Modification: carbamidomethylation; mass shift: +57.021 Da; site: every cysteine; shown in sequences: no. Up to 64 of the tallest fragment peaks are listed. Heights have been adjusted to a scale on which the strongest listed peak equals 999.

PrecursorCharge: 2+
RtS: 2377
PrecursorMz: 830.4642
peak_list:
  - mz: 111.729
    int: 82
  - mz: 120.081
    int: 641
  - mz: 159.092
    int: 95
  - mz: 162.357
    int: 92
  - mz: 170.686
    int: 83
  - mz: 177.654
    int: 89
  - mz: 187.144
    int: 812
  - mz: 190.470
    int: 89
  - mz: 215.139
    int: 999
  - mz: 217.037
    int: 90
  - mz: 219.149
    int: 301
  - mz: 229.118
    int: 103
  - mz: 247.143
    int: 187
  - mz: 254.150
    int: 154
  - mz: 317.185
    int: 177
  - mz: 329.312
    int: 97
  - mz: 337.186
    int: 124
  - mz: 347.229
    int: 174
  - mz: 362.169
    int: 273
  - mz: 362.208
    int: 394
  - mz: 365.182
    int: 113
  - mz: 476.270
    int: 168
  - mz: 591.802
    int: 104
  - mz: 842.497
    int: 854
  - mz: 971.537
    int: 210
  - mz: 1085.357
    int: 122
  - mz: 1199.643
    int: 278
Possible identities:
1. TLFVDLEPGVIESIK (99%)
Modifications: none; Precursor error: +0.5 ppm; Backbone bonds with an ion: 7 of 14; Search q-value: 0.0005; Precursor neutral mass: 1658.914 Da; Residues the ladder does not order: T1-L2, D5-L6, P8-I11, S13-K15
Fragment matches: immonium F at 120.08 | a2 at 187.14 | b2 at 215.14 | int. FV-28 at 219.15 | int. DL at 229.12 | int. FV at 247.14 | int. PGV at 254.15 | y3 at 347.23 | int. FVD at 362.17 | b3 at 362.21 | y4 at 476.27 | y8 at 842.50 | y9 at 971.54 | y11 at 1199.64

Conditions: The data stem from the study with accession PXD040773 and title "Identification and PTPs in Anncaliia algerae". The sample originates from Anncaliia algerae. Experimental condition: material: purified polar tubes from germinated spores; extract: sequential extract: 2.5% SDS, then 2.5% SDS with 100 mM DTT. Digestion: trypsin. Measured on Q Exactive HF (HCD).